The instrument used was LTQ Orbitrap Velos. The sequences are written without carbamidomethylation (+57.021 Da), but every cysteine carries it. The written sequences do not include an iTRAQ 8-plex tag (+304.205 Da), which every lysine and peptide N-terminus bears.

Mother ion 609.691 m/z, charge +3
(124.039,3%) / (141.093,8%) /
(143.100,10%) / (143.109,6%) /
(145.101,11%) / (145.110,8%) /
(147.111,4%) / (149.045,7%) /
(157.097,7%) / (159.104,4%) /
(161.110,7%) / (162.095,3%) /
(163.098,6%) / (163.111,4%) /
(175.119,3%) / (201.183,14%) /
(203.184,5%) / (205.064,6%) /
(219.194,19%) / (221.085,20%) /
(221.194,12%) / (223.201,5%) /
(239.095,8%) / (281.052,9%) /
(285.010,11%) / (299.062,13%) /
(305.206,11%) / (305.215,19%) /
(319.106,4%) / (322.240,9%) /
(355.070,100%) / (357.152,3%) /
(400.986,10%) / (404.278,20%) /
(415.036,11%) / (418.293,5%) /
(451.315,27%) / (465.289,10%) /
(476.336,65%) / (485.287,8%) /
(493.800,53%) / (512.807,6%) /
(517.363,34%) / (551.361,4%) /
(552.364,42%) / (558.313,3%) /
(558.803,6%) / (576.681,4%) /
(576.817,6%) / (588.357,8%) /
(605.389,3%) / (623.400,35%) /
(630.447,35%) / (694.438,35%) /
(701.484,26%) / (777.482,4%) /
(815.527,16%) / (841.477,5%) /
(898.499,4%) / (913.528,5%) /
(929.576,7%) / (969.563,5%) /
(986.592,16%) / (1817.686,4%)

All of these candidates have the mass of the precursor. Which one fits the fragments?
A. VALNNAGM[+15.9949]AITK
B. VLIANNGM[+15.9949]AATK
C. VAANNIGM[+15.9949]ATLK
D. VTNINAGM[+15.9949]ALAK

Candidate B, VLIANNGM[+15.9949]AATK.

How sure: 0.99
Fragment ions:
552.364  y2
694.438  y4
630.447  b3
623.400  y3
517.363  b2
451.315  y1
701.484  b4
404.278  b1
305.215  cleaved tag
986.592  b7
815.527  b5
588.357  precursor-CH4SO+++
929.576  b6
841.477  y5
969.563  b7-NH3
319.106  int. NGM[+15.9949]
898.499  y6
777.482  y5-CH4SO
605.389  y3-H2O
357.152  int. ANNG